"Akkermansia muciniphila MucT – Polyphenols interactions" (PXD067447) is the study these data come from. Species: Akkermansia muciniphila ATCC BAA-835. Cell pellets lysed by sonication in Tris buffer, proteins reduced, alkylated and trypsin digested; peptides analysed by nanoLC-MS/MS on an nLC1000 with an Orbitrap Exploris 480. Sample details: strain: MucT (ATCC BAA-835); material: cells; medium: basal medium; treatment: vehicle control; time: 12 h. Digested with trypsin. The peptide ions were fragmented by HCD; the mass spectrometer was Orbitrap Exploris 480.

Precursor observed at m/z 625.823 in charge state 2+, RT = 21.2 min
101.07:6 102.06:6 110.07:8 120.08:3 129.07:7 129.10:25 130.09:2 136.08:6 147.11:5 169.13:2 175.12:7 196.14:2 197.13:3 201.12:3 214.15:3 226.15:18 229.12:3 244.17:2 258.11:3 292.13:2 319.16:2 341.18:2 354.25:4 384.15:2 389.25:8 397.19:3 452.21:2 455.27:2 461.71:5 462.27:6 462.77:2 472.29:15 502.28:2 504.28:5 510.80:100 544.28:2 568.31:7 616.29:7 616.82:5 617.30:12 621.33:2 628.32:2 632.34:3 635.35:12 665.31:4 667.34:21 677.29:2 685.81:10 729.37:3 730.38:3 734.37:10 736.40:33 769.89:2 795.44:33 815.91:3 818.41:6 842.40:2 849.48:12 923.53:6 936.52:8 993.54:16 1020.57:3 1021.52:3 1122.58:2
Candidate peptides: {"GAEGSITYPTVR": "secure, 99%"}
Modifications: none
Calculated monoisotopic mass: 1249.6303 Da
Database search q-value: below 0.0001
Protein's organism: Akkermansia muciniphila
Residues the ladder does not order: G1-A2, P9-V11
What each peak is:
101.07 → a2
102.06 → immonium E
129.07 → b2
136.08 → immonium Y
175.12 → y1
258.11 → b3
384.15 → b5-H2O
455.27 → y4-NH3
472.29 → y4
616.29 → b7
616.82 → precursor-H2O 2+
617.30 → precursor-NH3 2+
635.35 → y5
736.40 → y6
849.48 → y7
936.52 → y8
993.54 → y9
1122.58 → y10